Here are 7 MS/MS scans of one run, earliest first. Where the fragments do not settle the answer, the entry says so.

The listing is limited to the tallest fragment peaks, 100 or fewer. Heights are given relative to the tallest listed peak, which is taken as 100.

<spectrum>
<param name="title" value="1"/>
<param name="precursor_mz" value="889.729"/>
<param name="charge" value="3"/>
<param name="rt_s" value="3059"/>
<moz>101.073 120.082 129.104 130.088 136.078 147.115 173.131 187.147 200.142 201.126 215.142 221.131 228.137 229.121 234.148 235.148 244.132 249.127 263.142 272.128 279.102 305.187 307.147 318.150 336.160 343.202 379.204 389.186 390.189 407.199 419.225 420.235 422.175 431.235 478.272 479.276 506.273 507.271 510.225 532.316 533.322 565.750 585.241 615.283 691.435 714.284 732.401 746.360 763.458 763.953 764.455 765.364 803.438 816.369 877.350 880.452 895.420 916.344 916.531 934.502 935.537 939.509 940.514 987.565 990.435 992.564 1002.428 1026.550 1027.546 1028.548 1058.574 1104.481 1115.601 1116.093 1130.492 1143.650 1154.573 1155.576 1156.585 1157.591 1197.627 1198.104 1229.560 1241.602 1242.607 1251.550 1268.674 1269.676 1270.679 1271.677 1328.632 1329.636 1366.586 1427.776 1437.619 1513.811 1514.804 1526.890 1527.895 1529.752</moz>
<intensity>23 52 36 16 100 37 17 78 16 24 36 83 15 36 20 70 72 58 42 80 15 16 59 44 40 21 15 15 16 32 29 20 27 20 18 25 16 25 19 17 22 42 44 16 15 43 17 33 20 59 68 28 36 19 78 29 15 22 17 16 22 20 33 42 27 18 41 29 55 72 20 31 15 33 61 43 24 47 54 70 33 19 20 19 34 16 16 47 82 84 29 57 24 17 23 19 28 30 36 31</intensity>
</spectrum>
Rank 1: TIYDHDAGEQVADFNLYEYDC[+57.0215]K at M+1
Est. probability: 99%
What each peak is: y1 = 147.115, y2 = 307.147, y3 = 422.175, y4 = 585.241, y5 = 714.284, y6 = 877.350, y7 = 990.435, y8 = 1104.481, y9 = 1251.550, y10 = 1366.586, y11 = 1437.619, b2 = 215.142, b7 = 816.369, b9 = 1002.428, b10 = 1130.492, b10²⁺ = 565.750, b11 = 1229.560, b11²⁺ = 615.283, b16²⁺ = 895.420, y1-H2O = 129.104, y1-NH3 = 130.088, a2 = 187.147, imm Q = 101.073, imm F = 120.082, imm Y = 136.078

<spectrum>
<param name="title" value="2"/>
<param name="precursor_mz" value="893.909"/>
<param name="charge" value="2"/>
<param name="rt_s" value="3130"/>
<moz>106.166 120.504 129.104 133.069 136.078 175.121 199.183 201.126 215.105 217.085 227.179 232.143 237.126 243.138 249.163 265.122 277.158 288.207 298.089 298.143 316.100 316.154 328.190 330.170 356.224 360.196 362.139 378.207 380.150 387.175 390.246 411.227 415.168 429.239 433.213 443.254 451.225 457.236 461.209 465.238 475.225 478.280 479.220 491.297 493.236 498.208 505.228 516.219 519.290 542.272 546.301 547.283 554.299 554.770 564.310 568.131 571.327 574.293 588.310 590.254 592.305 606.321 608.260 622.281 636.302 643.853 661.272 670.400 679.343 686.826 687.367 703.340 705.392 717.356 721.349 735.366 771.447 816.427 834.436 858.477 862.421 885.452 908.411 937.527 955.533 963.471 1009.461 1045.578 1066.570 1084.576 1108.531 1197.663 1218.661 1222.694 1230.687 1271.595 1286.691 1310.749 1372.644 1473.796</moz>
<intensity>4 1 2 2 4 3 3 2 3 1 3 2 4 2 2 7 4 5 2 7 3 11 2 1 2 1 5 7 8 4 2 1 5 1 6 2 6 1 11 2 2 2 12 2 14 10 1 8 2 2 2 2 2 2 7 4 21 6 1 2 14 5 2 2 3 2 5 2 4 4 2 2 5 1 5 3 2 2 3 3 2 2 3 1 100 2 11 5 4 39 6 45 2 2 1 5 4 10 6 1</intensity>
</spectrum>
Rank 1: C[+39.9949]TAVTYVTNDHYFGR
Est. probability: 70%
What each peak is: y1 = 175.121, y2 = 232.143, y5 = 679.343, y7 = 908.411, y8 = 1009.461, y9 = 1108.531, y9²⁺ = 554.770, y10 = 1271.595, y10²⁺ = 636.302, y11 = 1372.644, y11²⁺ = 686.826, b3 = 316.100, b4 = 415.168, b5 = 516.219, b3-H2O = 298.089, b5-H2O = 498.208, b6-H2O = 661.272, a4 = 387.175, imm Y = 136.078

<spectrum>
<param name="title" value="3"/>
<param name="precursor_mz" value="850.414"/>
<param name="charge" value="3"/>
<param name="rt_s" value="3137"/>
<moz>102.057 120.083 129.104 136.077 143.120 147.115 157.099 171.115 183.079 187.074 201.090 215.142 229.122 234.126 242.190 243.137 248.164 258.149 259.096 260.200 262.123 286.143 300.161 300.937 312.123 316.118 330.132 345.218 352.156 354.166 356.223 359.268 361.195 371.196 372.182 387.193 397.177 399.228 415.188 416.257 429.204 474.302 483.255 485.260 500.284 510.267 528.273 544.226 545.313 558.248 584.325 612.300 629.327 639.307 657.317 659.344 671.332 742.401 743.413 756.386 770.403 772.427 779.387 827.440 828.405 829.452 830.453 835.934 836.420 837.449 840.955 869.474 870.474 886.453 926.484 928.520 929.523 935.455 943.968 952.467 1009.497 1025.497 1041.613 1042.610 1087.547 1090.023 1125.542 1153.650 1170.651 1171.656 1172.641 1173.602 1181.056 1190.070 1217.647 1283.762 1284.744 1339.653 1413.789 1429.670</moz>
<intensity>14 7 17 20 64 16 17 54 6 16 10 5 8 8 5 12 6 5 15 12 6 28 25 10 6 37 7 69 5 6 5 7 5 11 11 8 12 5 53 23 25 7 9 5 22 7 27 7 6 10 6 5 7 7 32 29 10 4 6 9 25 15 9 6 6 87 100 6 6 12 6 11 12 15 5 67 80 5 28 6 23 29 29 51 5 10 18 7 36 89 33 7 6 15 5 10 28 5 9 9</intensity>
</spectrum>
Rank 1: AVEAEYN[+0.9840]TLKEQYGDSFEDVLK
Est. probability: 99%
What each peak is: y1 = 147.115, y2 = 260.200, y3 = 359.268, y4 = 474.302, y7 = 837.449, y8 = 952.467, y9 = 1009.497, y12 = 1429.670, y13²⁺ = 779.387, y14²⁺ = 835.934, y15²⁺ = 886.453, y16²⁺ = 943.968, y17²⁺ = 1025.497, y18²⁺ = 1090.023, y19²⁺ = 1125.542, y20²⁺ = 1190.070, b2 = 171.115, b3 = 300.161, b4 = 371.196, y1-H2O = 129.104, y2-H2O = 242.190, y16-NH3²⁺ = 935.455, y20-H2O²⁺ = 1181.056, a2 = 143.120, internal EAE-H2O = 312.123, internal EAE = 330.132, internal VEAE = 429.204, imm E = 102.057, imm F = 120.083, imm Y = 136.077

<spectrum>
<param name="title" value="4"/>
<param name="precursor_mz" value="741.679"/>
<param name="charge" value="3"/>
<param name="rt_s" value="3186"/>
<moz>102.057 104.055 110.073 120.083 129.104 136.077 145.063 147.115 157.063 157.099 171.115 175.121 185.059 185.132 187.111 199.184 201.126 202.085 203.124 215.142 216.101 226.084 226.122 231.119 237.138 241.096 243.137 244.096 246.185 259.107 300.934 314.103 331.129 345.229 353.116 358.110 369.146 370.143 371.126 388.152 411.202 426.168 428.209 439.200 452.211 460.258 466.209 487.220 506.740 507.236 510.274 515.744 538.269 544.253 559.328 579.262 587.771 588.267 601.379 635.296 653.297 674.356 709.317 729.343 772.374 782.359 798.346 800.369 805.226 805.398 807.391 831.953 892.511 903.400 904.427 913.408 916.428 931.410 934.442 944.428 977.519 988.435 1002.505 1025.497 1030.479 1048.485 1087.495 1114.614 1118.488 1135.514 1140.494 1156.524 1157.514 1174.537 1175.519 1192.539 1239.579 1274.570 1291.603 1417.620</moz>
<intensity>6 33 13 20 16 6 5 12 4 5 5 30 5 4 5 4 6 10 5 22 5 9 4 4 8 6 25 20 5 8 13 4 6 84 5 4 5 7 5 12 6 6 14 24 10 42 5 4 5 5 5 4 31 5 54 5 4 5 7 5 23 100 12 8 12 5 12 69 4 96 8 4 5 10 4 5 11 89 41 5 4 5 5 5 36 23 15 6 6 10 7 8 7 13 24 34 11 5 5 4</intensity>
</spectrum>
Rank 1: SDVHVDFMVGSNEMDVDGIR at M+1
Est. probability: 99%
What each peak is: y1 = 175.121, y3 = 345.229, y4 = 460.258, y5 = 559.328, y6 = 674.356, y7 = 805.398, y8 = 934.442, y9 = 1048.485, y10 = 1135.514, y11 = 1192.539, y12 = 1291.603, b4 = 439.200, b5 = 538.269, b6 = 653.297, b7 = 800.369, b8 = 931.410, b8²⁺ = 466.209, b9 = 1030.479, b9²⁺ = 515.744, b10 = 1087.495, b10²⁺ = 544.253, b11 = 1174.537, b11²⁺ = 587.771, b13 = 1417.620, b13²⁺ = 709.317, y8-H2O = 916.428, y10-NH3 = 1118.488, y11-NH3 = 1175.519, y11-NH3²⁺ = 588.267, b2-H2O = 185.059, b7-H2O = 782.359, b8-H2O = 913.408, b9-H2O²⁺ = 506.740, b11-H2O = 1156.524, a4 = 411.202, a5 = 510.274, a7 = 772.374, internal VG-CO = 129.104, internal GS = 145.063, internal VG = 157.099, internal GI = 171.115, internal SN = 202.085, internal MV-CO = 203.124, internal NE-CO = 216.101, internal NE-H2O = 226.084, internal MV = 231.119, internal VH = 237.138, internal GSN-H2O = 241.096, internal NE = 244.096, internal GSN = 259.107, internal SNE = 331.129, internal GSNE = 388.152, imm E = 102.057, imm M = 104.055, imm H = 110.073, imm F = 120.083

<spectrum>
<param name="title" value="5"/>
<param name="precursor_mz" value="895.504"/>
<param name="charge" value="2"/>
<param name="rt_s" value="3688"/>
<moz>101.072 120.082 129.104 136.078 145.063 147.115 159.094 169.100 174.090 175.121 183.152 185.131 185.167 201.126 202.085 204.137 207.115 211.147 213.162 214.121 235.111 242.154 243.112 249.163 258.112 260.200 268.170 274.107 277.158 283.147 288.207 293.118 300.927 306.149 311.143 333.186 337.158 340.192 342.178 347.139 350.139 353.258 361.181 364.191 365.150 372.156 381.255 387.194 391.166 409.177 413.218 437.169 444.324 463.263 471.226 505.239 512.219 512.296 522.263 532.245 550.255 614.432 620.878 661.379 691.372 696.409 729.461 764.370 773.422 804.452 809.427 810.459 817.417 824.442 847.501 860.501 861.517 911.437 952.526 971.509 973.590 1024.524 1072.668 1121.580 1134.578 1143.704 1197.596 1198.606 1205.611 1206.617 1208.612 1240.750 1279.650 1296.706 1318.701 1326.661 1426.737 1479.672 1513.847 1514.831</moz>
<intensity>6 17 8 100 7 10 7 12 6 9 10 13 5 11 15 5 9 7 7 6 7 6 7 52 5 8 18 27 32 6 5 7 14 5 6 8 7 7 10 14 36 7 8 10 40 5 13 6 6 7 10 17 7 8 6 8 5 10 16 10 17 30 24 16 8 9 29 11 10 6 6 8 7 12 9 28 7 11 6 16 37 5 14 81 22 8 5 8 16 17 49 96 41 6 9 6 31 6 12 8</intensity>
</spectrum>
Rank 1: YLSGEPAVLMN[+0.9840]GIALLK
Est. probability: 99%
What each peak is: y1 = 147.115, y2 = 260.200, y4 = 444.324, y6 = 614.432, y7 = 729.461, y8 = 860.501, y9 = 973.590, y11 = 1143.704, y12 = 1240.750, y12²⁺ = 620.878, y15 = 1513.847, b2 = 277.158, b3 = 364.191, b5 = 550.255, b8 = 817.417, y1-H2O = 129.104, b5-H2O = 532.245, a2 = 249.163, a5 = 522.263, internal GIA = 242.154, internal PAV = 268.170, internal SGE = 274.107, internal PAVL = 381.255, internal LSGE = 387.194, internal PAVLM = 512.296, imm Y = 136.078

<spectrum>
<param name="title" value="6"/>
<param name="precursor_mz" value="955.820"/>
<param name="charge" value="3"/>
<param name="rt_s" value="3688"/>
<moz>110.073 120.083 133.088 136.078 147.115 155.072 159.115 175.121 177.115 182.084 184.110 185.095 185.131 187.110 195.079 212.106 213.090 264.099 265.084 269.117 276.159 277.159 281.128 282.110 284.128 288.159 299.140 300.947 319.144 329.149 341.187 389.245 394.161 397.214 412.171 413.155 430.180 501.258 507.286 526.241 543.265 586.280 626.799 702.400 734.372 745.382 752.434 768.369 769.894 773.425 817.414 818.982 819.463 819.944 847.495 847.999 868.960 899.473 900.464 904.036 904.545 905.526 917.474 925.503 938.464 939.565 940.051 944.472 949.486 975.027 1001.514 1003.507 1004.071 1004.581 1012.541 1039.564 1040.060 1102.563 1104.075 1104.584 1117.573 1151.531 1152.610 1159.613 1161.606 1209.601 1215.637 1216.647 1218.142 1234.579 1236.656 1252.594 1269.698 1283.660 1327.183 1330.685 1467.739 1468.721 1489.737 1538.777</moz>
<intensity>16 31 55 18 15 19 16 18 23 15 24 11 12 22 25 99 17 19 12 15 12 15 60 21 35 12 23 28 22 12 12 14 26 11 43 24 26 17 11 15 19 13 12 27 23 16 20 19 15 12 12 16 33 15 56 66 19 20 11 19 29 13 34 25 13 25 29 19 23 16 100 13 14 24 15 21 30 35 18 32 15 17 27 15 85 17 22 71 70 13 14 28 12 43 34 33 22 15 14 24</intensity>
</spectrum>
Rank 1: VDNLQANHQMTPDAIGFIM[+15.9949]SYIIEK at M+1
Est. probability: 90%
What each peak is: y1 = 147.115, y2 = 276.159, y3 = 389.245, y6 = 752.434, y7 = 899.473, y8 = 1012.541, y9 = 1159.613, y10 = 1216.647, b3 = 329.149, b10 = 1151.531, b11 = 1252.594, b11²⁺ = 626.799, b14²⁺ = 768.369, b11-H2O = 1234.579, a2 = 187.110, parent-H2O³⁺ = 949.486, imm H = 110.073, imm F = 120.083, imm Y = 136.078

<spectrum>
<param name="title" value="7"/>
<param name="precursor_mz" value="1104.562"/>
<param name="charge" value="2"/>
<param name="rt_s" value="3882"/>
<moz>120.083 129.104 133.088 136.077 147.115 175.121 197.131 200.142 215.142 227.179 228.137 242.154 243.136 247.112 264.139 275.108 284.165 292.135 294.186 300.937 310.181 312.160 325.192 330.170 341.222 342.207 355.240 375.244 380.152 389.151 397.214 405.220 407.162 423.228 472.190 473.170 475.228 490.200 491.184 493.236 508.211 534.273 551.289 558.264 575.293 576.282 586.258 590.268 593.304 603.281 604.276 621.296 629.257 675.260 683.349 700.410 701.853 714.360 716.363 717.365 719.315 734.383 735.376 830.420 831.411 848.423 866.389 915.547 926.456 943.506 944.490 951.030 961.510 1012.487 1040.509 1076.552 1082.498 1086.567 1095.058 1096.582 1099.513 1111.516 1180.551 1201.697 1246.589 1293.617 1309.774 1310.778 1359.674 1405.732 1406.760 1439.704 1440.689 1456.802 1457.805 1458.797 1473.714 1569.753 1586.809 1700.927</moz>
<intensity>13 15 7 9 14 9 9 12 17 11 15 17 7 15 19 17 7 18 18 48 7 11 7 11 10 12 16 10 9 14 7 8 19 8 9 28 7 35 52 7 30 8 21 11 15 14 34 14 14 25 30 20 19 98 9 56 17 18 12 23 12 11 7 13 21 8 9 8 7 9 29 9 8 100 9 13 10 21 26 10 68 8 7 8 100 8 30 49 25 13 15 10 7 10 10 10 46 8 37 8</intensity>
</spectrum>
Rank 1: QYDTILNIFSPSNYQEFK at M+1
Est. probability: 60%
Other contenders: QYDTLLNIFSPSNYQEFK at M+1 - 30%
What each peak is, assuming the first: y1 = 147.115, y2 = 294.186, y3 = 423.228, y4 = 551.289, y5 = 714.360, y8 = 1012.487, y9 = 1099.513, y10 = 1246.589, y11 = 1359.674, y12 = 1473.714, y13 = 1586.809, b2 = 292.135, b3 = 407.162, b4 = 508.211, b5 = 621.296, b6 = 734.383, b7 = 848.423, b8 = 961.510, y1-H2O = 129.104, y3-H2O = 405.220, y9-NH3 = 1082.498, b2-NH3 = 275.108, b3-H2O = 389.151, b4-H2O = 490.200, b4-NH3 = 491.184, b5-H2O = 603.281, b5-NH3 = 604.276, b6-H2O = 716.363, b7-H2O = 830.420, b8-H2O = 943.506, b8-NH3 = 944.490, a2 = 264.139, a5 = 593.304, parent-H2O²⁺ = 1095.058, internal TI-H2O = 197.131, internal LN-CO = 200.142, internal TI = 215.142, internal IL = 227.179, internal LN = 228.137, internal DTI-H2O = 312.160, internal DTI = 330.170, internal ILN = 341.222, internal YDT = 380.152, internal YDTI = 493.236, internal PSNYQ = 590.268, imm F = 120.083, imm Y = 136.077, b6-H2O iso1 = 717.365

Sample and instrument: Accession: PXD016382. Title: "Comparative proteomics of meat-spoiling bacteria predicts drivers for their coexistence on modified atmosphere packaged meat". Sample conditions: material: bacterial cells; medium: meat simulation medium; time: exponential growth phase. Protease for the digest: trypsin. Spectra were acquired by HCD fragmentation; the instrument was Q Exactive HF-X.